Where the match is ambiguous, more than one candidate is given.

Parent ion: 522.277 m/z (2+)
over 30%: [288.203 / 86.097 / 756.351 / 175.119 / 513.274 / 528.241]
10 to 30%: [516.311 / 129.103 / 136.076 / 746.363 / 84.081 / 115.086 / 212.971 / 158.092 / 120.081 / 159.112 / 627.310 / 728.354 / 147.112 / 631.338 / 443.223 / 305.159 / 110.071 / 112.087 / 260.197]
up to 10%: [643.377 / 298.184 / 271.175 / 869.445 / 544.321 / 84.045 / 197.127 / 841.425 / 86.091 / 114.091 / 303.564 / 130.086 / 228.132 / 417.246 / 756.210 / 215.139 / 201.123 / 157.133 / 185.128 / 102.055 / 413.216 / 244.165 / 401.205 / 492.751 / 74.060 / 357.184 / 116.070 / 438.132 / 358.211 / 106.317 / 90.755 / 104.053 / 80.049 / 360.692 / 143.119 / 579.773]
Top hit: (fo)-LRDDVELR - moderate, 80%
Ion assignments: 84.045 (imm E-H2O), 86.097 (imm L/I), 102.055 (imm E), 112.087 (imm R-NH3), 114.091 (a1), 158.092 (y1-NH3), 175.119 (y1), 271.175 (y2-NH3), 288.203 (y2), 298.184 (b2), 305.159 (b5-H2O 2+), 413.216 (b3), 417.246 (y3), 443.223 (y7-NH3 2+), 513.274 (precursor-H2O 2+), 516.311 (y4), 528.241 (b4), 627.310 (b5), 631.338 (y5), 728.354 (y6-H2O), 746.363 (y6), 756.351 (b6), 869.445 (b7)

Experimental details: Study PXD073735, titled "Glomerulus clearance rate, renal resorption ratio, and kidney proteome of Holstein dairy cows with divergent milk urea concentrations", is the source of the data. Taxonomy: Bos taurus. Conditions of this sample: strain: German Holstein; material: kidney cortex and medulla; medium: total mixed ration, 15% crude protein. The peptides come from proteins digested with trypsin. Acquisition instrument: Q Exactive HF.